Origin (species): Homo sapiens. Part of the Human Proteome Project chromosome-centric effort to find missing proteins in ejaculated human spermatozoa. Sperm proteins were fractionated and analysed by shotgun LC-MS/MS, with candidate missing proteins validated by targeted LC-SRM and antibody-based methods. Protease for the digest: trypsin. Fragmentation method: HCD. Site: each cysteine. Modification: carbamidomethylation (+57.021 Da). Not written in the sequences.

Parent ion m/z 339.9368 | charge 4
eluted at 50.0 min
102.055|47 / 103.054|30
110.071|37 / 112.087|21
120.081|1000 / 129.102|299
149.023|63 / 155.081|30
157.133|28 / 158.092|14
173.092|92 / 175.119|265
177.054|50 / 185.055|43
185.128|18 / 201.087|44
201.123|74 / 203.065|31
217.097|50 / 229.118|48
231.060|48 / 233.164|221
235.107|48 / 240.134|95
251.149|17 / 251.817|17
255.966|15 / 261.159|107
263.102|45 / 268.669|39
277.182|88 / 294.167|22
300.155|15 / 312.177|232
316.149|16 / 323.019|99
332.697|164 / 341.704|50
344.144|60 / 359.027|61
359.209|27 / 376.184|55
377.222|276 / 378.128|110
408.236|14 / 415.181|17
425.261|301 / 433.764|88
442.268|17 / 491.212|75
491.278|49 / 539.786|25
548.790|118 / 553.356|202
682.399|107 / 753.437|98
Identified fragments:
175.119 y1
312.177 y2
425.261 y3
553.356 y4
277.182 y4 2+
682.399 y5
341.704 y5 2+
753.437 y6
377.222 y6 2+
251.817 y6 3+
433.764 y7 2+
491.278 y8 2+
548.790 y9 2+
261.159 b2
376.184 b3
491.212 b4
158.092 y1-NH3
294.167 y2-H2O
408.236 y3-NH3
268.669 y4-NH3 2+
332.697 y5-H2O 2+
539.786 y9-H2O 2+
233.164 a2
157.133 internal-LA-CO
173.092 internal-AE-CO
185.128 internal-LA
201.087 internal-AE
201.123 internal-DL-CO
203.065 internal-DD-CO
229.118 internal-DL
231.060 internal-DD
235.107 internal-FD-CO
251.149 internal-IH
263.102 internal-FD
300.155 internal-DLA
344.144 internal-DDL
378.128 internal-FDD
415.181 internal-DDLA
442.268 internal-LAEK
102.055 imm. E
110.071 imm. H
112.087 imm. R-NH3
120.081 imm. F
Interpretation: LFDDLAEKIHR
ID confidence: secure, 99%
Modifications: none
Chemical formula: C61H97N17O18
Theoretical neutral mass: 1355.7197 Da
Precursor mass error: -1.2 ppm
Matched intensity: 84%
Cleavages seen: 9 of 10
Source protein: Proteasome activator complex subunit 4 (PSME4, Q14997)
Residues the ladder does not order: L1-F2